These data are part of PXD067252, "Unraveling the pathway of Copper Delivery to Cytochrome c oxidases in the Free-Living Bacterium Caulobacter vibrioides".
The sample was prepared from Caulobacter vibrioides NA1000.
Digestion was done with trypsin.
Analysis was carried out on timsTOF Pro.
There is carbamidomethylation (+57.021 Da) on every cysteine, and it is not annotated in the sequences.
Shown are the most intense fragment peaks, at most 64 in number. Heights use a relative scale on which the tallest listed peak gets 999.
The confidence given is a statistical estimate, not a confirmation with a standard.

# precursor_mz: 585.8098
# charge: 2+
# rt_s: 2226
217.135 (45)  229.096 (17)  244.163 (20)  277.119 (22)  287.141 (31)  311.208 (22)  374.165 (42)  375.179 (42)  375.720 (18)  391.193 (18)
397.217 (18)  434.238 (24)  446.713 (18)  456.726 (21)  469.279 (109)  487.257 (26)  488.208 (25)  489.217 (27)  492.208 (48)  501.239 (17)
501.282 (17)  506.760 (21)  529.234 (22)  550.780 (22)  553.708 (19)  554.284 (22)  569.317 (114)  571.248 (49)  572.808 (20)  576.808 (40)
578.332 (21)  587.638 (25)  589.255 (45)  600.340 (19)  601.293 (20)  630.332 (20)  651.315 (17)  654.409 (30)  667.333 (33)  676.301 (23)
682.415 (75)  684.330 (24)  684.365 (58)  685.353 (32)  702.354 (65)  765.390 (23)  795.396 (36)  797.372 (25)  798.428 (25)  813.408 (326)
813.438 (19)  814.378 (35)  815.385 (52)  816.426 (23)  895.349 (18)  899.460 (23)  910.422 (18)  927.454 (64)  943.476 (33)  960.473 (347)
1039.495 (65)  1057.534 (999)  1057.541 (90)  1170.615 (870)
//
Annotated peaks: 244.163 (y2), 277.119 (internal FE), 469.279 (y4), 487.257 (b4), 492.208 (internal FENT), 576.808 (precursor-H2O++), 601.293 (b5), 667.333 (y6-NH3), 684.330 (b6-H2O), 684.365 (y6), 702.354 (b6), 795.396 (y7-H2O), 813.408 (y7), 899.460 (a8), 910.422 (b8-NH3), 927.454 (b8), 960.473 (y8), 1057.534 (y9), 1170.615 (precursor)
First choice: LPFENTPQPK
How sure: 0.99
Intensity explained: 69%
Backbone bonds with an ion: 7 of 9
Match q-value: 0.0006
Precursor neutral mass: 1169.605 Da
Order taken from the database: P7-Q8, P9-K10